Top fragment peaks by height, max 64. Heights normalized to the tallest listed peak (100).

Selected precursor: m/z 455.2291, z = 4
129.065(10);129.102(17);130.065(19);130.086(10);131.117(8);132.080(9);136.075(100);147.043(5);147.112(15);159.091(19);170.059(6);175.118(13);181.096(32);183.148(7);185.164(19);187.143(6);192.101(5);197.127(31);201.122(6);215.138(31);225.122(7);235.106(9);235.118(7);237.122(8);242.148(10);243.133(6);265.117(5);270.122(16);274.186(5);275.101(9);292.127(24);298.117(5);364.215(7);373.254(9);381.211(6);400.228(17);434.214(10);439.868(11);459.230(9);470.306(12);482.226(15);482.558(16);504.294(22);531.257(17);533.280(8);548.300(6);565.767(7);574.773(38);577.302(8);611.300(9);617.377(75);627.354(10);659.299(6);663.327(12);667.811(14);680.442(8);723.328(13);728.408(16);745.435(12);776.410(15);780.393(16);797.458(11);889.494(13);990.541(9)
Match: EIIQWSGSHSNRFEK (almost certain, 99%)
Modifications: none
Precursor mass error: +0.9 ppm
Bond coverage: 7 of 14
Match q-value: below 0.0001
Stretches of unproven order: E1-I2, I3-Q4, G7-S8, S10-E14
Identified fragments:
129.065(10) ?;129.102(17) y1-H2O;130.065(19) ?;130.086(10) y1-NH3;131.117(8) ?;132.080(9) ?;136.075(100) ?;147.043(5) ?;147.112(15) y1;159.091(19) imm W;170.059(6) ?;175.118(13) ?;181.096(32) ?;183.148(7) ?;185.164(19) ?;187.143(6) ?;192.101(5) ?;197.127(31) ?;201.122(6) ?;215.138(31) a2;225.122(7) b2-H2O;235.106(9) ?;235.118(7) ?;237.122(8) ?;242.148(10) ?;243.133(6) b2;265.117(5) ?;270.122(16) ?;274.186(5) ?;275.101(9) ?;292.127(24) ?;298.117(5) ?;364.215(7) ?;373.254(9) ?;381.211(6) ?;400.228(17) ?;434.214(10) ?;439.868(11) ?;459.230(9) y7(2+);470.306(12) ?;482.226(15) ?;482.558(16) ?;504.294(22) ?;531.257(17) y9(2+);533.280(8) ?;548.300(6) ?;565.767(7) y10-H2O(2+);574.773(38) y10(2+);577.302(8) ?;611.300(9) ?;617.377(75) ?;627.354(10) ?;659.299(6) y11-NH3(2+);663.327(12) ?;667.811(14) y11(2+);680.442(8) ?;723.328(13) y12-NH3(2+);728.408(16) ?;745.435(12) ?;776.410(15) ?;780.393(16) y6;797.458(11) ?;889.494(13) ?;990.541(9) ?
Probably mixed in: HPGAAVAFTEFSK (3+, m/z 454.57): 235.118 [b2]; 381.211 [y3]; 434.214 [b5]; 533.280 [b6]; 611.300 [y5]

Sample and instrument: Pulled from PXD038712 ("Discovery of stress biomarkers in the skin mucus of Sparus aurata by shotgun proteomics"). The sample material stems from Sparus aurata. Digested with trypsin. These spectra were measured on Q Exactive.